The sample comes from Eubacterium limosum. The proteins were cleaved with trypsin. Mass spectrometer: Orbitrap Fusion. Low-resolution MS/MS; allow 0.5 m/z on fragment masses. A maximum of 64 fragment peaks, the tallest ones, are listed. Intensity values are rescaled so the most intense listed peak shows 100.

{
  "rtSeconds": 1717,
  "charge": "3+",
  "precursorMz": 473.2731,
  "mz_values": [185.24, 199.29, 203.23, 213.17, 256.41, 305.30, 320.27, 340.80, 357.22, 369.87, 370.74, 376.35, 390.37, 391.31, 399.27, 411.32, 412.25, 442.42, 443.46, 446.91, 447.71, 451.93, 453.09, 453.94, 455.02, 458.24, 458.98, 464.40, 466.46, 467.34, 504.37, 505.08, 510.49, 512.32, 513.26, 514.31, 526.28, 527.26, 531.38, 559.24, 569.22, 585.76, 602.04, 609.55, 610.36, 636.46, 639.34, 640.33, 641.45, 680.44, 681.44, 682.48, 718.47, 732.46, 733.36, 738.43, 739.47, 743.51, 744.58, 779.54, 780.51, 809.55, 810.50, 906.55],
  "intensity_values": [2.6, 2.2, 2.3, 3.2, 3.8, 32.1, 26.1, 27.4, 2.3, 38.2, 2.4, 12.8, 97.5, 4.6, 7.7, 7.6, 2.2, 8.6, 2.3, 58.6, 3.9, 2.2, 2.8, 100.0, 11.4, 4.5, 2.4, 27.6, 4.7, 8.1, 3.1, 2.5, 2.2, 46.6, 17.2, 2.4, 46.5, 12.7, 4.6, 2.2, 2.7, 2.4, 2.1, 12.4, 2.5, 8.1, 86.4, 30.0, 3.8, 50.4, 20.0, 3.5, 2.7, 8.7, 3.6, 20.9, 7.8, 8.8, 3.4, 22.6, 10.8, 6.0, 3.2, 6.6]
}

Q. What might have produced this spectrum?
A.
* REILPAVLDYTK: 0.99

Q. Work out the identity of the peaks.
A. 305.30 = b5²⁺ | 320.27 = y5²⁺ | 340.80 = b6²⁺ | 369.87 = y6²⁺ | 390.37 = b7²⁺ | 399.27 = b3 | 411.32 = y3 | 412.25 = y3+i | 446.91 = b8²⁺ | 453.94 = y8²⁺ | 467.34 = precursor-H2O³⁺ | 504.37 = b9²⁺ | 510.49 = y9²⁺ | 512.32 = b4 | 513.26 = b4+i | 526.28 = y4 | 527.26 = y4+i | 636.46 = b11²⁺ | 639.34 = y5 | 640.33 = y5+i | 680.44 = b6 | 681.44 = b6+i | 738.43 = y6 | 739.47 = y6+i | 779.54 = b7 | 780.51 = b7+i | 809.55 = y7 | 810.50 = y7+i | 906.55 = y8

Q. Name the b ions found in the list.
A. b3, b4, b5, b6, b7, b8, b9 and b11.

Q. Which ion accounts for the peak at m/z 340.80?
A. The peak at m/z 340.80 is assigned to b6²⁺, which represents the first 6 residues (REILPA), charge 2+.

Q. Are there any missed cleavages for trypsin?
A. 1 missed: after R1.